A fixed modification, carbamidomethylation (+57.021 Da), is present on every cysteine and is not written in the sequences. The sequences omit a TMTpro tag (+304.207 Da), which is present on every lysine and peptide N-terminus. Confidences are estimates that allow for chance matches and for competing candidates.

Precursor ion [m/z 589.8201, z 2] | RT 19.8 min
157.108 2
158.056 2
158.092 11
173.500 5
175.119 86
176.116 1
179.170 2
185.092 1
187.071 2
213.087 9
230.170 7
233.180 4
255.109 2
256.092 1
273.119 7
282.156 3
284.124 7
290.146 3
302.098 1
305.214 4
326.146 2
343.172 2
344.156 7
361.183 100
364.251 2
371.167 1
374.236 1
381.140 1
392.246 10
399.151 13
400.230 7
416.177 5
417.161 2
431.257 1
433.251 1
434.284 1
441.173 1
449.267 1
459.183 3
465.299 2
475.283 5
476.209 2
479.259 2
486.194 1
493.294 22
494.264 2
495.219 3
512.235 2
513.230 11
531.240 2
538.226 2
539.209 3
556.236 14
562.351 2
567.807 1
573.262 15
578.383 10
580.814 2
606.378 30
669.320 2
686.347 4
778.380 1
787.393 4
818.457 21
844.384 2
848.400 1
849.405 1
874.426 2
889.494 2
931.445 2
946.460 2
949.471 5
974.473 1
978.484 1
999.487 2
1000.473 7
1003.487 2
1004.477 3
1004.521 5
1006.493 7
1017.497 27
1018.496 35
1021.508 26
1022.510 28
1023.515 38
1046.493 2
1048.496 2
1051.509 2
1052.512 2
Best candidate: STLPDADR (near certain, 99%)
Chemical formula: C43[13C]7H84N12[15N]2O18
Monoisotopic mass: 1177.6264 Da
Intensity explained: 59%
Cleavages seen: 7 of 7
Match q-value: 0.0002
Observed mass: 1177.626 Da
Stretches of unproven order: none
Assignments: 157.108 [y1-H2O] | 158.092 [y1-NH3] | 175.119 [y1] | 185.092 [internal PD-CO] | 187.071 [internal DA] | 213.087 [internal PD] | 273.119 [y2-NH3] | 284.124 [internal PDA] | 290.146 [y2] | 302.098 [internal DAD] | 305.214 [whole tag] | 343.172 [y3-H2O] | 344.156 [y3-NH3] | 361.183 [y3] | 364.251 [a1] | 392.246 [b1] | 399.151 [internal PDAD] | 459.183 [y4-NH3] | 465.299 [a2] | 475.283 [b2-H2O] | 476.209 [y4] | 493.294 [b2] | 556.236 [y5-NH3] | 573.262 [y5] | 578.383 [a3] | 580.814 [precursor-H2O²⁺] | 606.378 [b3] | 669.320 [y6-NH3] | 686.347 [y6] | 787.393 [y7] | 818.457 [b5] | 889.494 [b6] | 1004.521 [b7]

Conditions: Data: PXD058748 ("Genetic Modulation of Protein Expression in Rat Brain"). The sample under study is from Rattus norvegicus. Conditions of this sample: material: whole brain. Proteins were subjected to digestion with trypsin. Acquisition: HCD on Orbitrap Fusion.